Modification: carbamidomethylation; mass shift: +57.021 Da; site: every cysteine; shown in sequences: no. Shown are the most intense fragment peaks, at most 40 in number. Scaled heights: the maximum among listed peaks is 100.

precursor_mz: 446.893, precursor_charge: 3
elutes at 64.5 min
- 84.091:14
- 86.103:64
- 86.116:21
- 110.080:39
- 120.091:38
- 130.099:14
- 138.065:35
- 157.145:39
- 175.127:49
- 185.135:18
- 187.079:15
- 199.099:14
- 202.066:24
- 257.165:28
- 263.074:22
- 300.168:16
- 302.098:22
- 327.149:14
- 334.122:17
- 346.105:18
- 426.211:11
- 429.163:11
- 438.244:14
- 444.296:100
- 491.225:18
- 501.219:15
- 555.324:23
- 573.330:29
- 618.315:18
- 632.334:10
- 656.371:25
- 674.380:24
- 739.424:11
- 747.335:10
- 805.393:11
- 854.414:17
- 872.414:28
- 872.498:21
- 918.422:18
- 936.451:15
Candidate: AIAM(ox)DM(ox)TEGLVR
Confidence in the match: probable
PTMs: oxidation on M4 and oxidation on M6 | Molecular formula: C54H95N15O20S2 | Calculated mass: 1337.6319 Da | Matched intensity: 28% | Backbone bonds with an ion: 4 of 11 | Protein: ATP synthase subunit beta (atpD, P55988) | Protein positions: 59-70 | Taxon: Helicobacter pylori | Residues whose order the peaks leave open: A1-M4, D5-M6, G9-R12
Interpreted peaks:
444.30: y4
573.33: y5
257.17: y2-NH3
656.37: y6-H2O
674.38: y6
555.32: y5-H2O
918.42: y8-H2O
936.45: y8

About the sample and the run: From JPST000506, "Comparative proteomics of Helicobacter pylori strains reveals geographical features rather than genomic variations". The peptides come from proteins digested with trypsin.